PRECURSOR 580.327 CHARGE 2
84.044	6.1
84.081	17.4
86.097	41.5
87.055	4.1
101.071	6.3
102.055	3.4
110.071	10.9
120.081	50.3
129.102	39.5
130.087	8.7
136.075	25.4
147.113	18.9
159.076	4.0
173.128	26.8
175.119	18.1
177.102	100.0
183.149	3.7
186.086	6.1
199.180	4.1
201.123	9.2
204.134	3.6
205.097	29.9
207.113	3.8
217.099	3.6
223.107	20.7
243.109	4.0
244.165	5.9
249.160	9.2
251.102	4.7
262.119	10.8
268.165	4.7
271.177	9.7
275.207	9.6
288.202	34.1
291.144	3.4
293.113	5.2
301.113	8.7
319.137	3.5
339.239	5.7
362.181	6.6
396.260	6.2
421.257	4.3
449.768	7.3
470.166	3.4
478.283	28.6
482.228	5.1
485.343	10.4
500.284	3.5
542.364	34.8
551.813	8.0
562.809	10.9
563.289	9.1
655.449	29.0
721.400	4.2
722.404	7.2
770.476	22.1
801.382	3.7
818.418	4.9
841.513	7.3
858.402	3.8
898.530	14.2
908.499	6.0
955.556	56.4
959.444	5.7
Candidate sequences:
  GFGGADIGPLKK (very high, 99%)
Elemental formula: C53H86N14O15
Bond coverage: 10 of 11
Observed mass: 1158.639 Da
Fragment ions:
- y1 +K, 147.113
- y2 +K, 275.207
- y4 +PL, 485.343
- y5 +G, 542.364
- y6 +I, 655.449
- y7 +D, 770.476
- y8 +A, 841.513
- y8^2, 421.257
- y9 +G, 898.530
- y9^2, 449.768
- y10 +G, 955.556
- y10^2, 478.283
- y11^2 +F, 551.813
- b2 +GF, 205.097
- b3 +G, 262.119
- b4 +G, 319.137
- y1-18, 129.102
- y1-17, 130.087
- a2, 177.102
- a4, 291.144
- internal GGA, 186.086
- internal IGP, 268.165
- internal GGAD, 301.113
- internal PLK, 339.239
- internal GPLK, 396.260
- imm(K-17), 84.081
- imm(L/I), 86.097
- imm(F), 120.081

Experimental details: The origin of the sample is Maribacter sp. MAR_2009_72. The protease here was trypsin. Fragment spectra were generated by HCD and measured on Q Exactive HF.